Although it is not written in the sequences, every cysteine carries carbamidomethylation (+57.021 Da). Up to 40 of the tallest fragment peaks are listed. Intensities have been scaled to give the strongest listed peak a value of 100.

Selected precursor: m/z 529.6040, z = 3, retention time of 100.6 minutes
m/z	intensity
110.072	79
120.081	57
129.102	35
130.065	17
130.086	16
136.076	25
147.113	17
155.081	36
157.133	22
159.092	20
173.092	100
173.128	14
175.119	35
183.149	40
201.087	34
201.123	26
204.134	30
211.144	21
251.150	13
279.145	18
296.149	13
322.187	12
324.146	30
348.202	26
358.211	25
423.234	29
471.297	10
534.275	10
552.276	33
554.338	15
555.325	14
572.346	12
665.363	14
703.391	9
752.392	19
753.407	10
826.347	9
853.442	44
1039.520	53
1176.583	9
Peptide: AEPIHWTSLEFTR, firm
Modified residues: none | Molecular formula: C73H107N19O21 | Calculated mass: 1585.7889 Da | Intensity explained: 67% | Bond coverage: 9 of 12 | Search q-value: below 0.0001 | Observed mass: 1585.790 Da | Stretches of unproven order: A1-E2, P3-I4, F11-T12
What each peak is: 175.119 y1, 423.234 y3, 552.276 y4, 665.363 y5, 752.392 y6, 853.442 y7, 1039.520 y8, 1176.583 y9, 201.087 b2, 173.092 a2, 173.128 internal SL-CO, 183.149 internal PI-CO, 201.123 internal SL, 211.144 internal PI, 251.150 internal IH, 296.149 internal HW-CO, 324.146 internal HW, 348.202 internal PIH, 110.072 immonium H, 120.081 immonium F, 159.092 immonium W

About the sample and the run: The specimen is from Glycine max. Recorded for this sample: material: leaf; setting: growth chamber, vermiculite; time: 28 days after planting. The digesting enzyme was trypsin. Source instrument: Q Exactive HF.